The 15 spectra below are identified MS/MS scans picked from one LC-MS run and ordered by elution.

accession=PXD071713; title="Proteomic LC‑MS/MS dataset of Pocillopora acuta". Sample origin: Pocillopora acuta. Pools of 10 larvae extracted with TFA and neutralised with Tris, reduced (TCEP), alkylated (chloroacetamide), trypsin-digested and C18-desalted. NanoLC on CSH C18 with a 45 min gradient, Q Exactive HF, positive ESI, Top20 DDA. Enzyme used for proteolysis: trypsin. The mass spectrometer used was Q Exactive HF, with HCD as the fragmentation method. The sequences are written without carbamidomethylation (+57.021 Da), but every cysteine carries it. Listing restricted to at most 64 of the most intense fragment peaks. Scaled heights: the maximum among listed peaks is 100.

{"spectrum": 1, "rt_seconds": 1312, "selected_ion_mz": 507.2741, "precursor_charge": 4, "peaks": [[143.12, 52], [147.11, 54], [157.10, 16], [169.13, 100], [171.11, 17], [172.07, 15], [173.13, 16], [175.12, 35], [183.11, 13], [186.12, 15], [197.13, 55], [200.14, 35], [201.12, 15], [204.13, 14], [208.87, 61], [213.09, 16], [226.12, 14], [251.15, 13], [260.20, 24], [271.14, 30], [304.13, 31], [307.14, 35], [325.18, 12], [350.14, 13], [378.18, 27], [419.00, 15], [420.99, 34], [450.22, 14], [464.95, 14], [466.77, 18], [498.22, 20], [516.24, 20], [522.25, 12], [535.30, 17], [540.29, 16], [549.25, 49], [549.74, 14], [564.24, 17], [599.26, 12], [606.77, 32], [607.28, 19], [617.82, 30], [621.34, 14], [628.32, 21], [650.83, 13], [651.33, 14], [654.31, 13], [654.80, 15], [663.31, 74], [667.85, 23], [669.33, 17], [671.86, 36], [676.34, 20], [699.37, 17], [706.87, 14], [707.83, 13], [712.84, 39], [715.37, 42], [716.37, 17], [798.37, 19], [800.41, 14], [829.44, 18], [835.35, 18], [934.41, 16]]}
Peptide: VNGVNISTATHHEAVHVLK
Posterior probability: 90%
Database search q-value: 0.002
Fragment assignments: y1 = 147.11, a2 = 186.12, y2 = 260.20, b3 = 271.14, y8^2+ = 466.77, y9^2+ = 535.30, y11^2+ = 621.34, y12^2+ = 671.86, y13-NH3^2+ = 706.87, b14-NH3^2+ = 707.83, y13^2+ = 715.37

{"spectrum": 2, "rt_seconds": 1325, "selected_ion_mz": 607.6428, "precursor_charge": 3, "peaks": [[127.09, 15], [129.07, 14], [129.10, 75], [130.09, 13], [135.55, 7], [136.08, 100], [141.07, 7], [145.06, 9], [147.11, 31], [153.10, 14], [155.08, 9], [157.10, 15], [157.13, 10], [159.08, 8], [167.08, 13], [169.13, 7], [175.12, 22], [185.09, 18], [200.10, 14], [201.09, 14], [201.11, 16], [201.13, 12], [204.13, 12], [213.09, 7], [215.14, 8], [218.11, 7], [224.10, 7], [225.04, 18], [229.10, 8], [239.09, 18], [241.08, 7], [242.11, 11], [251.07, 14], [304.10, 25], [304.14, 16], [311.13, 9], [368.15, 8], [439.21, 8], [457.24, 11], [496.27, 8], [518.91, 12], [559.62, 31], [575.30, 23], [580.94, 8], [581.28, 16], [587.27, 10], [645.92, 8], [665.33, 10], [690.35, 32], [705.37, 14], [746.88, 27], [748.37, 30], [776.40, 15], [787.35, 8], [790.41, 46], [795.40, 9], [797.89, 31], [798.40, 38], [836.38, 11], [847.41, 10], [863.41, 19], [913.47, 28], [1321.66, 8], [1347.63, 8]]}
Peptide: SGPSLTEHVHADLATSAK
Posterior probability: 99%
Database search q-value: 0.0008
Fragment assignments: y1-H2O = 129.10, y1-NH3 = 130.09, b2 = 145.06, y1 = 147.11, y2-NH3 = 201.13, b3-H2O = 224.10, b3 = 242.11, b4-H2O = 311.13, int. TEH = 368.15, y9^2+ = 457.24, y16^3+ = 559.62, y11^2+ = 575.30, y13^2+ = 690.35, y7 = 705.37, y14^2+ = 746.88, y8 = 776.40, y15^2+ = 790.41, y9 = 913.47

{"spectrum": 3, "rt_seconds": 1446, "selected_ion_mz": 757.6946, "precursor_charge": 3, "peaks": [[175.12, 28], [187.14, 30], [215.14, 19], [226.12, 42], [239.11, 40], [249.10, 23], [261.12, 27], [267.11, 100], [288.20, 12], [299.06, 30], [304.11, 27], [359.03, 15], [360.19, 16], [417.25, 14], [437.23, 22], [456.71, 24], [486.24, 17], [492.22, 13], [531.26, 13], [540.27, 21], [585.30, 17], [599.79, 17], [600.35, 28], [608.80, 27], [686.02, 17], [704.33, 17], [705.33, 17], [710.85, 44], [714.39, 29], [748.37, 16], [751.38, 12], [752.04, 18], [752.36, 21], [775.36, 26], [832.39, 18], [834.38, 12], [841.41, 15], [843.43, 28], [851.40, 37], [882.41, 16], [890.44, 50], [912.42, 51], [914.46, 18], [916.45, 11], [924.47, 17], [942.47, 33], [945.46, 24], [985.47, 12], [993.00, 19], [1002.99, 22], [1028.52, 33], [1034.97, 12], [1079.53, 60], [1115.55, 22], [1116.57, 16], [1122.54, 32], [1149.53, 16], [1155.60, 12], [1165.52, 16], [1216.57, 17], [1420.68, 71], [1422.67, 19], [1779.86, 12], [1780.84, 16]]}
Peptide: HEPQPYVPSNPIHENDIER
Posterior probability: 90%
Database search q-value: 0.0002
Fragment assignments: y1 = 175.12, int. PQ = 226.12, a2 = 239.11, b2-H2O = 249.10, int. PY = 261.12, b2 = 267.11, int. PYV = 360.19, y3 = 417.25, y7^2+ = 456.71, int. PQPY = 486.24, b4 = 492.22, int. PQPYV = 585.30, y12^2+ = 710.85, y13-H2O^2+ = 751.38, y6 = 775.36, b7-NH3 = 834.38, b7 = 851.40, y15^2+ = 890.44, y7 = 912.42, y16-H2O^2+ = 945.46, y17^2+ = 1002.99, y9 = 1122.54, b10 = 1149.53, y12 = 1420.68, y15 = 1779.86

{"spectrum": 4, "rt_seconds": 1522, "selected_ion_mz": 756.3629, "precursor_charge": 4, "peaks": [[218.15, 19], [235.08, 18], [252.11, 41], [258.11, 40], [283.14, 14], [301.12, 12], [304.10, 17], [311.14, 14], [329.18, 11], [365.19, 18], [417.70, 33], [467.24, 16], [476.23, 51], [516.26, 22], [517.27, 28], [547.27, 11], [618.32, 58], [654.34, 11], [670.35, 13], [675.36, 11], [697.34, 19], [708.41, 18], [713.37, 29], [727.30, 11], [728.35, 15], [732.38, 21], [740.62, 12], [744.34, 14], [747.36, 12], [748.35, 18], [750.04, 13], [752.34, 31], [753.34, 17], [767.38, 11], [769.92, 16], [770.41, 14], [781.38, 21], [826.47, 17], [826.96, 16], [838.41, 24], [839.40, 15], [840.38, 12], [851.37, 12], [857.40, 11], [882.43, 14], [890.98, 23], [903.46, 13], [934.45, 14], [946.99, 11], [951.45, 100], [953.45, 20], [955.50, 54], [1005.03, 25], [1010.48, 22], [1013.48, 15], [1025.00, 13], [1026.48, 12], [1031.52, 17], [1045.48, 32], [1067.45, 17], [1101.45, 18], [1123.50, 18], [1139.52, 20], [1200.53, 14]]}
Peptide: NHIFGQHVANFM[+15.9949]TELKEQDEEAYKK
Posterior probability: 90%
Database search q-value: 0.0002
Fragment assignments: b2-NH3 = 235.08, b2 = 252.11, b3 = 365.19, b7^2+ = 417.70, b8^2+ = 467.24, b6 = 697.34, b13-H2O^2+ = 748.35, y6 = 767.38, y7 = 882.43, y8 = 1010.48, y17^2+ = 1045.48, y9 = 1139.52

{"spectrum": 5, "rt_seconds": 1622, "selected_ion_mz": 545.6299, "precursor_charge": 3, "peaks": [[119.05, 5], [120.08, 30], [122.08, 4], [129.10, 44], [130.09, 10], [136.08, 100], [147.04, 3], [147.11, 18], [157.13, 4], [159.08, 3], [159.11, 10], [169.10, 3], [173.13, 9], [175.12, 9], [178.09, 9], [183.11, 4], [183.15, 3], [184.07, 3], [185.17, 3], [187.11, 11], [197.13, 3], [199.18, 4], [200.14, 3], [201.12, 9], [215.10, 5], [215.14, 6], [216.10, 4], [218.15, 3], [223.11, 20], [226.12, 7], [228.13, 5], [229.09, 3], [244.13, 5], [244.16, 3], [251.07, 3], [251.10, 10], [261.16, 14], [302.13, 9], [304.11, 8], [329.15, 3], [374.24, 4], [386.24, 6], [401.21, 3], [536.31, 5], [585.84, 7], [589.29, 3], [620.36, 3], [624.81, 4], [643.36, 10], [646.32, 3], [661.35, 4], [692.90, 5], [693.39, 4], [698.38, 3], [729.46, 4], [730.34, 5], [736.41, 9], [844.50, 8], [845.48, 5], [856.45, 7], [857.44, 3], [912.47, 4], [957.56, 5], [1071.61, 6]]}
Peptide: YSVDVNLDKQVINK
Posterior probability: 99%
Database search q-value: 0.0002
Fragment assignments: y1-H2O = 129.10, y1-NH3 = 130.09, imm Y = 136.08, y1 = 147.11, int. SV-CO = 159.11, int. SV-H2O = 169.10, int. SV = 187.11, int. NL-CO = 200.14, int. VD = 215.10, a2 = 223.11, int. NL = 228.13, y2-NH3 = 244.13, b2 = 251.10, y2 = 261.16, int. SVD = 302.13, int. DVN = 329.15, y3 = 374.24, y9^2+ = 536.31, y10^2+ = 585.84, y11^2+ = 643.36, y12^2+ = 692.90, y6 = 729.46, y13^2+ = 736.41, y7 = 844.50, y8 = 957.56, y9 = 1071.61

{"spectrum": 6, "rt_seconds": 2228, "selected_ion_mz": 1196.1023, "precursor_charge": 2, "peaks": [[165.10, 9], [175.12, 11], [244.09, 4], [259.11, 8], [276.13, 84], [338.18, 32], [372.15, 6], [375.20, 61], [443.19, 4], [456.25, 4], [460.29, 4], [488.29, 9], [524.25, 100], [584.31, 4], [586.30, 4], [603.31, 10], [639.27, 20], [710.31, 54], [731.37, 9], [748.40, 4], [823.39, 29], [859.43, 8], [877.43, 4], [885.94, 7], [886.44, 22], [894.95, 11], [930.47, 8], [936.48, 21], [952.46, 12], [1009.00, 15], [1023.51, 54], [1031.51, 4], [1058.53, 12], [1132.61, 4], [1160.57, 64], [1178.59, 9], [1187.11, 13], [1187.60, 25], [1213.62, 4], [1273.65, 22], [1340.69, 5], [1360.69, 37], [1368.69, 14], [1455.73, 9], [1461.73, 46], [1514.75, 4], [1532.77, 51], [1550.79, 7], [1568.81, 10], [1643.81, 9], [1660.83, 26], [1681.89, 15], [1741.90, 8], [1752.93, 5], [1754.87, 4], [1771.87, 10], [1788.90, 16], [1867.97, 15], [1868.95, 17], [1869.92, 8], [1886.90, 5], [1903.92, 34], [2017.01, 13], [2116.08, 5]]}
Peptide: FQVIDQQATSLHSLIADGEYR
Posterior probability: 99%
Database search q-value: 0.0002
Fragment assignments: y1 = 175.12, int. DQ = 244.09, b2-NH3 = 259.11, b2 = 276.13, y2 = 338.18, int. DQQ = 372.15, b3 = 375.20, int. DQQA = 443.19, int. QVID = 456.25, a4 = 460.29, b4 = 488.29, y4 = 524.25, b5 = 603.31, y5 = 639.27, y6 = 710.31, b6 = 731.37, y7 = 823.39, b7 = 859.43, y16-H2O^2+ = 885.94, y16-NH3^2+ = 886.44, y16^2+ = 894.95, b8 = 930.47, y8 = 936.48, y17^2+ = 952.46, y18^2+ = 1009.00, y9 = 1023.51, b9 = 1031.51, y19^2+ = 1058.53, y10 = 1160.57, prec-NH3^2+ = 1187.60, b11-H2O = 1213.62, y11 = 1273.65, a12 = 1340.69, y12 = 1360.69, b12 = 1368.69, b13 = 1455.73, y13 = 1461.73, y14-H2O = 1514.75, y14 = 1532.77, b14-H2O = 1550.79, b14 = 1568.81, y15-NH3 = 1643.81, y15 = 1660.83, b15 = 1681.89, b16 = 1752.93, y16-NH3 = 1771.87, y16 = 1788.90, b17 = 1867.97, y17-NH3 = 1886.90, y17 = 1903.92, y18 = 2017.01, y19 = 2116.08

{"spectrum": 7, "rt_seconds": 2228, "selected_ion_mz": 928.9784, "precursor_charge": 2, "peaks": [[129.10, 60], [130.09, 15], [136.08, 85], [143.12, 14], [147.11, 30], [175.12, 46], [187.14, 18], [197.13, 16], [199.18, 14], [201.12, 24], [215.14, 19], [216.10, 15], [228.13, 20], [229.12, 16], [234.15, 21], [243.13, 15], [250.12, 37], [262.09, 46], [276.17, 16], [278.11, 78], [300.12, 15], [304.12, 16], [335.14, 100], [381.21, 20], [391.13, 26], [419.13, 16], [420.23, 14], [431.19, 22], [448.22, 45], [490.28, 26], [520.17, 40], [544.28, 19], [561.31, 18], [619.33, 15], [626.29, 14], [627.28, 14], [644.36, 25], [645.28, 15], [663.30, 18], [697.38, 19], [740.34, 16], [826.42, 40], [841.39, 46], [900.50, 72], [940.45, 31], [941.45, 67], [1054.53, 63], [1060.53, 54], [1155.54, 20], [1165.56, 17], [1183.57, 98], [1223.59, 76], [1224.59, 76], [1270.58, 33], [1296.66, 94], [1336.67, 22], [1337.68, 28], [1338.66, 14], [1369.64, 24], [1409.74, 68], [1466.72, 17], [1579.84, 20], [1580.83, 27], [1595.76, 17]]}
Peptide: NYGLLLELDENGHITR
Posterior probability: 99%
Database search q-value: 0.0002
Fragment assignments: imm Y = 136.08, y1 = 175.12, int. IT-CO = 187.14, int. IT-H2O = 197.13, int. LD-CO = 201.12, int. IT = 215.14, int. LD = 229.12, int. LE = 243.13, a2 = 250.12, y2 = 276.17, b2 = 278.11, b3 = 335.14, a4 = 420.23, b4-NH3 = 431.19, b4 = 448.22, b5-NH3 = 544.28, y7 = 826.42, y8 = 941.45, y9 = 1054.53, y10-H2O = 1165.56, y10 = 1183.57, y11 = 1296.66, y12 = 1409.74, y14 = 1579.84

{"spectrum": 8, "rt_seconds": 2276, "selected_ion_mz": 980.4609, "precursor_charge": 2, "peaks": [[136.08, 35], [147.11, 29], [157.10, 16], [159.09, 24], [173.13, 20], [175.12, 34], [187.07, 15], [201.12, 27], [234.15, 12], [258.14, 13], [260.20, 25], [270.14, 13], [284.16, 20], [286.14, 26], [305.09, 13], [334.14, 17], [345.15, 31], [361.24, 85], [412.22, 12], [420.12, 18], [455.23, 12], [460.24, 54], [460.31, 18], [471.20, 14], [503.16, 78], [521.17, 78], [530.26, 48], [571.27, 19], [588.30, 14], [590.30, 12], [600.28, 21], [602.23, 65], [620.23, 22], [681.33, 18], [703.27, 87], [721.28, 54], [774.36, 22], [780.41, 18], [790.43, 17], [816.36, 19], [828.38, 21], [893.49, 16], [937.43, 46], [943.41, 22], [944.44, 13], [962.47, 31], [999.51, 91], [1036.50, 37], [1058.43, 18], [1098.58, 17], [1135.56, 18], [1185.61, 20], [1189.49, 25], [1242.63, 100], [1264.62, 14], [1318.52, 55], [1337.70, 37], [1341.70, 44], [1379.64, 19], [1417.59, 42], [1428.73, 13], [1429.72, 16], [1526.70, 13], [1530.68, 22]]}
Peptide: GLSTALVEMDDFSSGTSSR
Posterior probability: 90%
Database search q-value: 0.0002
Fragment assignments: y1 = 175.12, b3 = 258.14, b5-H2O = 412.22, y8 = 828.38, y9 = 943.41, y10 = 1058.43, y11 = 1189.49, y12 = 1318.52, y13 = 1417.59, y14 = 1530.68
Probable co-eluting peptide: VGEFFDEVVYADQPESK, 2+, precursor 979.95. Ions: y1 = 147.11, b2 = 157.10, y2 = 234.15, b3 = 286.14, y4 = 460.24, y5 = 588.30, y7 = 774.36, y8 = 937.43, y9 = 1036.50, y10 = 1135.56, y12 = 1379.64, y13 = 1526.70

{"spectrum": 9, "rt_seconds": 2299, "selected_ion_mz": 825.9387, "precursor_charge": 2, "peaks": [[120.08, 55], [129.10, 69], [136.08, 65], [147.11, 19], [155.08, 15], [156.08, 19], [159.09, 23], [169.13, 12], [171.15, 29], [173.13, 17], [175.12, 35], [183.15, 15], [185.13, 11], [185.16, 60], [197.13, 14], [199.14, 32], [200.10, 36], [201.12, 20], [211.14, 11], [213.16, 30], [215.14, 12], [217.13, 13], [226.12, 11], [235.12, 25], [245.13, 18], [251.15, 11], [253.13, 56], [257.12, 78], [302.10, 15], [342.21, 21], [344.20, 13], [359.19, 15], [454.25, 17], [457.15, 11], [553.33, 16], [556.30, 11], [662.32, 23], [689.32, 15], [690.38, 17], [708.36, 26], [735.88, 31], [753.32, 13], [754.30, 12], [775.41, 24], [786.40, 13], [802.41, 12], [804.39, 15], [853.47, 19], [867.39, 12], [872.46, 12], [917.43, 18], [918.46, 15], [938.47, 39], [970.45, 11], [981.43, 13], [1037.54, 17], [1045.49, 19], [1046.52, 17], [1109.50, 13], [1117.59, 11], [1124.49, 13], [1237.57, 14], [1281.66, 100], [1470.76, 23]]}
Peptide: AQGLPFVYISANSGAR
Posterior probability: 90%
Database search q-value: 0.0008
Fragment assignments: imm F = 120.08, imm Y = 136.08, y1 = 175.12, b2 = 200.10, b3 = 257.12, int. PFV = 344.20, y7 = 662.32, y8 = 775.41, y9 = 938.47, y10 = 1037.54, y12 = 1281.66

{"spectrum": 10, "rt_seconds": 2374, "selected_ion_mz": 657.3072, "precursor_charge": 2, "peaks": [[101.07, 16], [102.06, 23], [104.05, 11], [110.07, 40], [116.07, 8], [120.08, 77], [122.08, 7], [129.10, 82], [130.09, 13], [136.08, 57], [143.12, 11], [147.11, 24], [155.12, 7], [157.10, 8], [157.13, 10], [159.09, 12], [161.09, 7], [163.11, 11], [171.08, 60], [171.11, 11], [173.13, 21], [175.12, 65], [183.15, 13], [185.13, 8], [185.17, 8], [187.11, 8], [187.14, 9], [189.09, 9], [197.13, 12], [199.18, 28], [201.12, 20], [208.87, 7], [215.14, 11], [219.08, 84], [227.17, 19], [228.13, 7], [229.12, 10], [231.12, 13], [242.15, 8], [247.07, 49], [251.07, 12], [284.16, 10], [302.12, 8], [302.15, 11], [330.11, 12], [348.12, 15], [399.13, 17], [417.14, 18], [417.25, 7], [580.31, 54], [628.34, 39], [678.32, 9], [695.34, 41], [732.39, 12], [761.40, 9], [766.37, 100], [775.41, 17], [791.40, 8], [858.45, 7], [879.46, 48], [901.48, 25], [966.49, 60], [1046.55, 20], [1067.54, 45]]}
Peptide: DMTSLADYLER
Posterior probability: 99%
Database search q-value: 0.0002
Fragment assignments: imm E = 102.06, imm M = 104.05, imm Y = 136.08, int. LA-CO = 157.13, int. TS-CO = 161.09, int. TS-H2O = 171.08, int. SL-CO = 173.13, y1 = 175.12, int. LA = 185.13, int. TS = 189.09, int. SL = 201.12, a2 = 219.08, b2 = 247.07, b3-H2O = 330.11, b3 = 348.12, b4-H2O = 417.14, y3 = 417.25, y4 = 580.31, y5 = 695.34, y6 = 766.37, y7 = 879.46, y8 = 966.49, y9 = 1067.54

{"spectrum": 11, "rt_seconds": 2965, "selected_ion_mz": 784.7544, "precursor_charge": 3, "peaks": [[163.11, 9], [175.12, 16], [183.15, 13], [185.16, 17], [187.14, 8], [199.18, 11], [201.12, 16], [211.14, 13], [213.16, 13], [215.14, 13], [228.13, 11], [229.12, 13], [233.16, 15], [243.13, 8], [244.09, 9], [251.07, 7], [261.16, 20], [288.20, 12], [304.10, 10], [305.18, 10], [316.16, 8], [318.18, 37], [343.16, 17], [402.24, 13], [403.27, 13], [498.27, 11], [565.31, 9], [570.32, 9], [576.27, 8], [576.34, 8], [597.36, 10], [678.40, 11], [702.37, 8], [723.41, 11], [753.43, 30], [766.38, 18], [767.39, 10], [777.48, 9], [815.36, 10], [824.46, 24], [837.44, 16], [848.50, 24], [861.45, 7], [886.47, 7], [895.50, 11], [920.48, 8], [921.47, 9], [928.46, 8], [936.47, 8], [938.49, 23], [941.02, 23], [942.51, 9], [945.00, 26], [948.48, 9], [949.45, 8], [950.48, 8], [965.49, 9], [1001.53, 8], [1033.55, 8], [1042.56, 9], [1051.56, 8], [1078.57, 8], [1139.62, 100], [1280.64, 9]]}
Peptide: IVENVALGYLDNLNTFGTLTGK
Posterior probability: 90%
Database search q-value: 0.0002
Fragment assignments: a2 = 185.16, y4-NH3^2+ = 201.12, b2 = 213.16, y3 = 305.18, y6 = 576.34, y7 = 723.41, y8 = 824.46, y9-H2O = 920.48, y9-NH3 = 921.47, y9 = 938.49, b9-NH3 = 942.51, y10 = 1051.56, y12 = 1280.64
Probable co-eluting peptide: FLGIPFAAPPVGDLR, 2+, precursor 785.45. Ions: y1 = 175.12, b2 = 261.16, y2 = 288.20, b3 = 318.18, y7 = 753.43, y9 = 895.50, y10 = 1042.56, y11 = 1139.62

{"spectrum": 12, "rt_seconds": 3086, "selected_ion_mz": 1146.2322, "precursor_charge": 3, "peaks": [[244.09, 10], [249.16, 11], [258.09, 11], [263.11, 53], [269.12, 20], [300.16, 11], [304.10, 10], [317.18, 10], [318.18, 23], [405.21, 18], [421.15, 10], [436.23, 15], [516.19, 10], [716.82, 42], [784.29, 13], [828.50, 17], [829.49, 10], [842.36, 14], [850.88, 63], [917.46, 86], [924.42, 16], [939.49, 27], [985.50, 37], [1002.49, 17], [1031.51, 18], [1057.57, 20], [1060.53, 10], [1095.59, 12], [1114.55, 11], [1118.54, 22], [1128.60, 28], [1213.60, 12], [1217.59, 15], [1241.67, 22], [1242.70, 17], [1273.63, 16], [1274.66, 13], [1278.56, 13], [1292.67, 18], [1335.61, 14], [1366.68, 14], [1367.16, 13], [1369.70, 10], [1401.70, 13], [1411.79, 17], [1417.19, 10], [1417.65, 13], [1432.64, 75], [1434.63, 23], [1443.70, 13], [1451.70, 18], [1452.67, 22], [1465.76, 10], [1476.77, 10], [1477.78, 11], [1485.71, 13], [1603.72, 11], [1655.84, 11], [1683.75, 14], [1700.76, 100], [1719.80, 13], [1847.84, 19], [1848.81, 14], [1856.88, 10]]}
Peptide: GFLLTGVQGFGGSAIALFPGNPGCSNPGNNVNFR
Posterior probability: 90%
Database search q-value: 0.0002
Fragment assignments: int. PGN = 269.12, b3 = 318.18, y3 = 436.23, int. PGCSN = 516.19, y13^2+ = 716.82, y16^2+ = 850.88, y8 = 917.46, y17^2+ = 924.42, y9 = 1031.51, y10 = 1118.54, b14-H2O = 1274.66, y11 = 1278.56, b14 = 1292.67, y13 = 1432.64, b16 = 1476.77, b16 M+1 = 1477.78, y15 = 1603.72, y16-NH3 = 1683.75, y16 = 1700.76, y17 = 1847.84

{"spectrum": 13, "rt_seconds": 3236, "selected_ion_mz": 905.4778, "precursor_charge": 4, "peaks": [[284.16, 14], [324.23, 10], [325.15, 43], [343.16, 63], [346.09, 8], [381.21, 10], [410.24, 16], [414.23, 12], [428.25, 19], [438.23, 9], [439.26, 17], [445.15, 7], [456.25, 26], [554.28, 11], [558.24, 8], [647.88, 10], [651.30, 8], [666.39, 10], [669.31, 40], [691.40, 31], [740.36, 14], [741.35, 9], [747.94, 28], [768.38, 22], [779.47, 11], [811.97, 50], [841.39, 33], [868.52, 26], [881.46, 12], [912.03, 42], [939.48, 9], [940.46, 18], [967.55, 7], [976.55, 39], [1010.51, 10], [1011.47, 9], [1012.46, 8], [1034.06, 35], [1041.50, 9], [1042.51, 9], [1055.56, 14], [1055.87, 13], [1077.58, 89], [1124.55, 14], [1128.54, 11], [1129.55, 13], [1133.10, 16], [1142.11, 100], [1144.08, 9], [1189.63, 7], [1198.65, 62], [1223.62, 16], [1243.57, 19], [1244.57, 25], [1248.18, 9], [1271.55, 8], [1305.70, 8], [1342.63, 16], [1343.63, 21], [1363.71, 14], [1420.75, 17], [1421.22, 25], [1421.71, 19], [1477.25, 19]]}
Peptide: EVNIPILDDDVIESDESIQLSLQLLGPSRPSAR
Posterior probability: 99%
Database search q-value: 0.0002
Fragment assignments: int. IPI = 324.23, b3-H2O = 325.15, b3 = 343.16, int. DDD = 346.09, y8^2+ = 414.23, a4 = 428.25, b4-H2O = 438.23, int. PILD = 439.26, b4 = 456.25, int. PILDD = 554.28, y12^2+ = 647.88, b6 = 666.39, int. PILDDD = 669.31, y13^2+ = 691.40, y14^2+ = 747.94, b7 = 779.47, y15^2+ = 811.97, y16^2+ = 868.52, y17^2+ = 912.03, y18-H2O^2+ = 967.55, y18^2+ = 976.55, y19^2+ = 1034.06, y20^2+ = 1077.58, b10 = 1124.55, y21-H2O^2+ = 1133.10, y21^2+ = 1142.11, y22-H2O^2+ = 1189.63, y22^2+ = 1198.65, b11 = 1223.62, y23^2+ = 1248.18, y24^2+ = 1305.70, y27^2+ = 1477.25

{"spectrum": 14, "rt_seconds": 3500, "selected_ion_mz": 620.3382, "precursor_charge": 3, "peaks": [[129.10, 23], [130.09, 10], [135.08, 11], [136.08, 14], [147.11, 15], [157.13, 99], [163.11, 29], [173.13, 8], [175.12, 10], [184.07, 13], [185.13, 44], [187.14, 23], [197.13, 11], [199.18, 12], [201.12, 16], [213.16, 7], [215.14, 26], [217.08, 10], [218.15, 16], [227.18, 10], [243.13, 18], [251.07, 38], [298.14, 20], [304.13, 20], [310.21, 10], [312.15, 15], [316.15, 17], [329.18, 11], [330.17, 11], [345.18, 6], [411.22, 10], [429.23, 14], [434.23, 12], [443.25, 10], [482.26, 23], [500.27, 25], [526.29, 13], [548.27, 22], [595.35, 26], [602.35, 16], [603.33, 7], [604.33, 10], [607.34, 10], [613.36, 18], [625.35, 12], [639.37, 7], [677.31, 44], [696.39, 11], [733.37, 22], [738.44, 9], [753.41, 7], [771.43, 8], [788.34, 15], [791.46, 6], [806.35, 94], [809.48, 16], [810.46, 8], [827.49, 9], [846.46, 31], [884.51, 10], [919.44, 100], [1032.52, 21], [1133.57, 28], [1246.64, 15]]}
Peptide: AIVDTIITIIEENSEAK
Posterior probability: 99%
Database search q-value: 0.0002
Fragment assignments: y1-H2O = 129.10, y1-NH3 = 130.09, y1 = 147.11, a2 = 157.13, b2 = 185.13, int. TI-CO = 187.14, int. TI-H2O = 197.13, int. II-CO = 199.18, y2-NH3 = 201.12, int. IV = 213.16, int. TI = 215.14, int. DT = 217.08, y2 = 218.15, int. II = 227.18, int. IE = 243.13, int. VDT-H2O = 298.14, int. VDT = 316.15, y3-H2O = 329.18, y3-NH3 = 330.17, int. IVDT = 429.23, y4 = 434.23, int. DTII = 443.25, b5-H2O = 482.26, b5 = 500.27, y5 = 548.27, b6-H2O = 595.35, b6 = 613.36, y6 = 677.31, y7-H2O = 788.34, y7 = 806.35, b8-H2O = 809.48, b8 = 827.49, y8 = 919.44, y9 = 1032.52, y10 = 1133.57

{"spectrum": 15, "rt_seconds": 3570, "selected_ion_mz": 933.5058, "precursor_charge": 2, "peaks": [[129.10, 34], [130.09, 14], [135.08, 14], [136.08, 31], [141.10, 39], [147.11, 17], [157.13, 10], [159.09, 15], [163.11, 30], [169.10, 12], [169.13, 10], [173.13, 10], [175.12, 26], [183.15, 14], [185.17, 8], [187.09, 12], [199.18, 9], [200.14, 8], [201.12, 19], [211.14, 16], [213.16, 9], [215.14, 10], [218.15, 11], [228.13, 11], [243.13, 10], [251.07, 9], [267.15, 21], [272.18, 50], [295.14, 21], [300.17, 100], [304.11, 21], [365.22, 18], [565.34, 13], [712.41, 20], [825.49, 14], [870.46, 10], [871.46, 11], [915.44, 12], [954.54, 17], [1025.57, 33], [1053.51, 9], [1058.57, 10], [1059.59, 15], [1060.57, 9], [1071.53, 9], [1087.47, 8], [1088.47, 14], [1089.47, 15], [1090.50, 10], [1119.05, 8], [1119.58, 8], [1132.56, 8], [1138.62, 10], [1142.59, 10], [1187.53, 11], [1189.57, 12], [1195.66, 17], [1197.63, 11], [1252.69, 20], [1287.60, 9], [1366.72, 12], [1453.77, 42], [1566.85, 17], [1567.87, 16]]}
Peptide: IWISNGGLAEIFTVFAK
Posterior probability: 90%
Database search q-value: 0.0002
Fragment assignments: y1-H2O = 129.10, y1-NH3 = 130.09, y1 = 147.11, imm W = 159.09, y2-H2O = 200.14, y2-NH3 = 201.12, int. EI-CO = 215.14, y2 = 218.15, int. GGL = 228.13, int. EI = 243.13, a2 = 272.18, b2 = 300.17, y3 = 365.22, y5 = 565.34, y6 = 712.41, y7 = 825.49, y8 = 954.54, y9 = 1025.57, y11 = 1195.66, y12 = 1252.69, y13 = 1366.72, y14 = 1453.77, y15 = 1566.85